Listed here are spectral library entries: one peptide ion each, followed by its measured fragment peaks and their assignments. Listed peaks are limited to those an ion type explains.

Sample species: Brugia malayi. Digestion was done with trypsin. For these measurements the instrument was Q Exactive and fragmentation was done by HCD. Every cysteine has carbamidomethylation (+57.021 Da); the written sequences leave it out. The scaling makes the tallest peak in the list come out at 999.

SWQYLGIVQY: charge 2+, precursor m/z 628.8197
(101.071,468) [Q immonium]
(136.075,999) [Y immonium]
(159.091,420) [W immonium]
(182.081,461) [y1+]
(246.123,444) [a2+]
(270.180,95) [internal-GIV]
(274.117,419) [b2+]
(284.195,63) [internal-LGI]
(292.128,655) [y2-H2O+]
(293.112,347) [y2-NH3+]
(310.138,165) [y2+]
(334.175,129) [internal-YLG]
(402.176,175) [b3+]
(409.206,87) [y3+]
(565.236,83) [b4+]
(717.332,87) [b6-H2O+]
(735.342,86) [b6+]
(848.423,108) [b7+]
How sure: firm, 99%